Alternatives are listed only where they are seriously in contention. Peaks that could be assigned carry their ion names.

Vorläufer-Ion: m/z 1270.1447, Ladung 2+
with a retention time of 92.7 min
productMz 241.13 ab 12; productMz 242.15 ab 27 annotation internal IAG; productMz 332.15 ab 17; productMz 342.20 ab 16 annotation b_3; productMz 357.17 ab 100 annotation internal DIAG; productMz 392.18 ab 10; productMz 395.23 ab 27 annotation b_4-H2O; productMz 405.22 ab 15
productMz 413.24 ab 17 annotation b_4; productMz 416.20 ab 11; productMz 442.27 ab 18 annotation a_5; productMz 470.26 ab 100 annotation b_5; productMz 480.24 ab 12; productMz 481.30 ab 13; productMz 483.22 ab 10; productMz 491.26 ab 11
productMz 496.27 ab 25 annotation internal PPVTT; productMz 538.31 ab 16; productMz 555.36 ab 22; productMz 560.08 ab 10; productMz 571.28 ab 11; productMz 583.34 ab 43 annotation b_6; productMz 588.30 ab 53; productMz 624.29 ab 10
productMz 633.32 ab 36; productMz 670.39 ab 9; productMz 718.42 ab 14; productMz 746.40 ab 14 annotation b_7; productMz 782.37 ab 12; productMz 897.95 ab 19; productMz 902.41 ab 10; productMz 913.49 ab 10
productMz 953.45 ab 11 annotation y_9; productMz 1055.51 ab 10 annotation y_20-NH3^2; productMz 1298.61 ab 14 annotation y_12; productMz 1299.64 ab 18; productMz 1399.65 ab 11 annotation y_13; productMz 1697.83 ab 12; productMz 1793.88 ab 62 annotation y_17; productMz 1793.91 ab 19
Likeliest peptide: IDIAGIYPPVTTPFTATAEVDYGK [probable]
PTMs: none | Elemental formula: C118H179N25O37 | Theoretical neutral mass: 2538.2894 Da | Precursor error: -5.7 ppm | Share of listed intensity explained: 56% | Bond coverage: 8 of 23 | Neutral mass: 2538.275 Da | Order not shown by the fragments: I1-I3, P8-T11, P13-T15, A16-K24

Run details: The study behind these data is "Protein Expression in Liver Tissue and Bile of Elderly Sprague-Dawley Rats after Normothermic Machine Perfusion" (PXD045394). organism=Rattus norvegicus. Liver tissue homogenized and lyophilized; bile after 6 h perfusion; FASP digestion and desalting; nanoHPLC (UltiMate 3000) coupled to ESI-QTOF Impact II; ProteinScape label-free quantification, emPAI for bile. Experimental condition: strain: Sprague-Dawley; material: liver tissue. Protein cleavage by trypsin. Which instrument? impact II.